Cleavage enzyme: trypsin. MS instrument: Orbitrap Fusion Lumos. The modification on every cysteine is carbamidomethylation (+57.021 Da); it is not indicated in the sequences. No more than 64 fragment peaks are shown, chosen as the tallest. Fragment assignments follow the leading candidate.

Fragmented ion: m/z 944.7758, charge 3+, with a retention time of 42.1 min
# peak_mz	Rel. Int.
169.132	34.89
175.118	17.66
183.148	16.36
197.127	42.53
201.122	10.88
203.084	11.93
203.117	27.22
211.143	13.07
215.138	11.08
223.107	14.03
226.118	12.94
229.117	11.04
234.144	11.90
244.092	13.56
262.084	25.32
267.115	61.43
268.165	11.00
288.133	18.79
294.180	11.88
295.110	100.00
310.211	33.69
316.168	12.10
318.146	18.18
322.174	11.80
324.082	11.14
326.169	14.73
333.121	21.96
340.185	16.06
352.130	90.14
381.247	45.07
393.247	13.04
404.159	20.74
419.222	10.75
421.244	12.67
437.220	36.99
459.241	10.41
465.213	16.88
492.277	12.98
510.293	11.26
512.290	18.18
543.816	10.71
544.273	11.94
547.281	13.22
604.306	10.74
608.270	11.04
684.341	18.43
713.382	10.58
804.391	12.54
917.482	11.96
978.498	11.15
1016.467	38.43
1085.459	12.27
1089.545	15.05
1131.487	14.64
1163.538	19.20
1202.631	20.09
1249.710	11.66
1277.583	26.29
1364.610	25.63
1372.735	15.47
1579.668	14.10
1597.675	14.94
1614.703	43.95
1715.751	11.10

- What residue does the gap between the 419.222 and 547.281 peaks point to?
  A residue mass of 128.059, that of glutamine (Q), matches the observed gap of 128.059.

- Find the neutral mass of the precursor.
  Take the m/z, subtract 1.00728, multiply what remains by 3, and you get 2831.306 Da.

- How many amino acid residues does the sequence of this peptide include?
  A total of 26 residues.

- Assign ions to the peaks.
  234.14 is y2 | 267.12 is a2 | 288.13 is b3-CH4SO | 295.11 is b2 | 310.21 is PVI internal | 316.17 is IAM internal | 318.15 is MVS internal | 322.17 is E[+14.0157]PV-H2O internal | 340.19 is E[+14.0157]PV internal | 352.13 is b3 | 381.25 is PVIA internal | 419.22 is y4 | 437.22 is a4 | 465.21 is b4 | 512.29 is PVIAM internal | 544.27 is b5-CH4SO | 547.28 is y5 | 608.27 is b5 | 684.34 is y6 | 804.39 is b7 | 917.48 is b8 | 1016.47 is y10 | 1163.54 is y11 | 1277.58 is y12 | 1364.61 is y13 | 1597.68 is y15-NH3 | 1614.70 is y15

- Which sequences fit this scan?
  * M[+15.9949]FGIE[+14.0157]PVIAMVSYSNFGSSTHQNASK (good, 90%)

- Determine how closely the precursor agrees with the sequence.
  Calculated m/z 944.7826 implies an error of -7.2 ppm.

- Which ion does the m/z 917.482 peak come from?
  Ion: b8. m/z: 917.482. Corresponds to the first 8 residues (MFGIEPVI), charge 1+.